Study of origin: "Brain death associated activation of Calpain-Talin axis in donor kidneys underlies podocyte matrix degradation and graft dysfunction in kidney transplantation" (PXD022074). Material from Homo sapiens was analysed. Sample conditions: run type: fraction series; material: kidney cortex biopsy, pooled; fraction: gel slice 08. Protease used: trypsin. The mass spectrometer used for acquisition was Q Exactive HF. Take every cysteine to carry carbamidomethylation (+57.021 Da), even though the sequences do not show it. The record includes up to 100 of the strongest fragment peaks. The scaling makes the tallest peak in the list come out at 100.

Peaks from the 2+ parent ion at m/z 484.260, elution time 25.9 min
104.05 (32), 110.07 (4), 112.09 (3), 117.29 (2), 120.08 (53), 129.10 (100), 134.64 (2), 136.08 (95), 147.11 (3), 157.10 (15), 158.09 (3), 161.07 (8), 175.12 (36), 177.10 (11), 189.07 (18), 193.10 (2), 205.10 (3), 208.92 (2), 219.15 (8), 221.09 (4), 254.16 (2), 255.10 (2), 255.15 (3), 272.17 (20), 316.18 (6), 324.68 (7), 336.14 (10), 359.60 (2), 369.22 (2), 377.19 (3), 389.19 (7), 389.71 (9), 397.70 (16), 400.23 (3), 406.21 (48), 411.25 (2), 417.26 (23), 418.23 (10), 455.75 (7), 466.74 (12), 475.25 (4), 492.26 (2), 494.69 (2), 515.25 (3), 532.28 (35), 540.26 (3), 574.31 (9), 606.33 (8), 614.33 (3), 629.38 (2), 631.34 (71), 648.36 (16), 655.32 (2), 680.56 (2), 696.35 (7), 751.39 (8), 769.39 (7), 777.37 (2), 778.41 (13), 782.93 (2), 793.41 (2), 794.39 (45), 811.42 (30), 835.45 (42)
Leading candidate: GVYGYRPR
Confidence in the match: 99%
Formula: C44H66N14O11 | Intensity explained: 60% | Cleavages seen: 6 of 7 | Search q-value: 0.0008 | Taxon: Homo sapiens | Neutral mass: 966.505 Da | Order not shown by the fragments: Y5-R6
Annotation:
- 112.09: R-NH3 immonium
- 129.10: a2
- 136.08: Y immonium
- 157.10: b2
- 158.09: y1-NH3
- 175.12: y1
- 193.10: YG-CO internal
- 221.09: YG internal
- 254.16: y2-H2O
- 255.15: y2-NH3
- 272.17: y2
- 324.68: y5++
- 377.19: b4
- 397.70: y6-NH3++
- 406.21: y6++
- 411.25: y3-NH3
- 455.75: y7++
- 475.25: precursor-H2O++
- 574.31: y4-NH3
- 631.34: y5-NH3
- 648.36: y5
- 696.35: b6
- 794.39: y6-NH3
- 811.42: y6